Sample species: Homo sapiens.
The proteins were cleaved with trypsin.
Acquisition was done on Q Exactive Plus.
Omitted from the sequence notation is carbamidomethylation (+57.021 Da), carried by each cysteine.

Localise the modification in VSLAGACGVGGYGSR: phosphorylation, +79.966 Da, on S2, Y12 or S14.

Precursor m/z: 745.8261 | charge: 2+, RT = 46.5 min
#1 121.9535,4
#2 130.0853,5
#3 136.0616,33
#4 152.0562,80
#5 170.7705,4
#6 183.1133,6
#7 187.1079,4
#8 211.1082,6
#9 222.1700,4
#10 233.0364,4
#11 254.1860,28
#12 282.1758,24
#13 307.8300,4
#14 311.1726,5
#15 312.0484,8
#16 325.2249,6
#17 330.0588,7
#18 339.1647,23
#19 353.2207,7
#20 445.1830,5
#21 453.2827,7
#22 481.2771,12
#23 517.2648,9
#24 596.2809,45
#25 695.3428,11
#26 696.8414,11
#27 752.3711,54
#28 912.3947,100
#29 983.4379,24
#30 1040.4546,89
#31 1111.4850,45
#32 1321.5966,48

Site assignment: S2 (VS(ph)LAGACGVGGYGSR). ion(s): y_8 at 752.3711, y_9 at 912.3947 and y_11 at 1040.4546 | fits: S2 | does not fit: Y12. The observation of y_8 at 752.3711, y_9 at 912.3947 and y_11 at 1040.4546 is consistent with S2 and inconsistent with S14.

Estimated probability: 99%
Annotation: 596.2809 y_6 | 695.3428 y_7 | 752.3711 y_8 | 912.3947 y_9 | 983.4379 y_10 | 1040.4546 y_11 | 1111.4850 y_12 | 282.1758 b_3-98 | 353.2207 b_4-98 | 481.2771 b_6-98 | 696.8414 parent-98(2+)